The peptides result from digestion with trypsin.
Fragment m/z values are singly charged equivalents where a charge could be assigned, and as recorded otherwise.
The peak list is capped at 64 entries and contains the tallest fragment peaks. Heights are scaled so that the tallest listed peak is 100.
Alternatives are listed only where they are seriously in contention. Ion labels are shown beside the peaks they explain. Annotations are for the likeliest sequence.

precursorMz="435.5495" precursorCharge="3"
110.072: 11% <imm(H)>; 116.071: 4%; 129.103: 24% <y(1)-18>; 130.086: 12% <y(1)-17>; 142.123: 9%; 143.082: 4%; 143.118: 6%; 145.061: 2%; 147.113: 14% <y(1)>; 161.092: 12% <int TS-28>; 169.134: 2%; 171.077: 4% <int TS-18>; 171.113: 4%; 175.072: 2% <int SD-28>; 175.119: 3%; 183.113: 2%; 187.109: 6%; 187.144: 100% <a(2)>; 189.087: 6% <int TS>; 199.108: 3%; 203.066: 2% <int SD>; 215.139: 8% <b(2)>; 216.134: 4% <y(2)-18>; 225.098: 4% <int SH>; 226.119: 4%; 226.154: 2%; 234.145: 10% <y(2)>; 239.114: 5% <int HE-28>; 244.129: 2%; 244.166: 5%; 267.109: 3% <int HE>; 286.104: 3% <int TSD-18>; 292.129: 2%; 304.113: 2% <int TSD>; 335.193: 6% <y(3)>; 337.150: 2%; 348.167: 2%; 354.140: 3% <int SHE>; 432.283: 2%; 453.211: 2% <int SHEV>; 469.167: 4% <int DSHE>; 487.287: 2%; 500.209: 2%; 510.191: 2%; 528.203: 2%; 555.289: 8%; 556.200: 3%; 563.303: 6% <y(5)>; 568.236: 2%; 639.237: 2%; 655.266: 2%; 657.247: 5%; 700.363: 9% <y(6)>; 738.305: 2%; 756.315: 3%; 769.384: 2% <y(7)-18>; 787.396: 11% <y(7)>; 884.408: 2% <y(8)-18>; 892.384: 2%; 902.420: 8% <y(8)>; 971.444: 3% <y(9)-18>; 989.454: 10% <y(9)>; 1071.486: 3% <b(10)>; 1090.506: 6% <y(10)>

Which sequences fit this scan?
TITSDSHEVTSK
Confidence: secure, 99%

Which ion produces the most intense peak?
The annotation at m/z 187.144 is a(2), which stands for the first 2 residues (TI), charge 1+, minus CO.

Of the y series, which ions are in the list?
y1, y2, y3, y5, y6, y7, y8, y9 and y10.

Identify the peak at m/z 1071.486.
m/z 1071.486 is labelled b(10), which refers to the first 10 residues (TITSDSHEVT), charge 1+.

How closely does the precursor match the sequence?
Computed m/z 435.5491, giving +0.8 ppm error.